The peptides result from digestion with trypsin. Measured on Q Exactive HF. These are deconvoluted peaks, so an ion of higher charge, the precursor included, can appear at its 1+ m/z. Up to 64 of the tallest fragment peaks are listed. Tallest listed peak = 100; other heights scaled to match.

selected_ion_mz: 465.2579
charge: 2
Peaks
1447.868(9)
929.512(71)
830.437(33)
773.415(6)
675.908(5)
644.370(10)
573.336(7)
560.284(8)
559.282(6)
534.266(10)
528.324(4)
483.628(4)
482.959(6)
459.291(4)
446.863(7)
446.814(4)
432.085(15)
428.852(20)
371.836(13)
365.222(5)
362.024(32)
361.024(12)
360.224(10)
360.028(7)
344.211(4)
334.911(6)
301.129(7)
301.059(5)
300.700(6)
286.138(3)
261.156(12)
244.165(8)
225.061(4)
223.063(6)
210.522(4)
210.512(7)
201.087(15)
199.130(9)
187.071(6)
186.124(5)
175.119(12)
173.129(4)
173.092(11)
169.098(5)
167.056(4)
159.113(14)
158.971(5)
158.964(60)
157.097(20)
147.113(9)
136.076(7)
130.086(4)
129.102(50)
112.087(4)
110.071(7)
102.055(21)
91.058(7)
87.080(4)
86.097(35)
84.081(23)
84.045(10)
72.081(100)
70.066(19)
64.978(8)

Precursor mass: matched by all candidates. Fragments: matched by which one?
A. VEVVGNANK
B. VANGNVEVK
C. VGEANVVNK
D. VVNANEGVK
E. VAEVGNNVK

C: VGEANVVNK. Looking at matched b and y ions, we get 3 for A, 2 for B, 10 for C, 2 for D and 3 for E.

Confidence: secure, 99%
Ion assignments:
immonium V	72.081
immonium E-H2O	84.045
immonium K-NH3	84.081
immonium E	102.055
a2	129.102
y1-NH3	130.086
y1	147.113
b2	157.097
y2	261.156
b3	286.138
y3	360.224
y4	459.291
y5	573.336
y6	644.370
y7	773.415
y8	830.437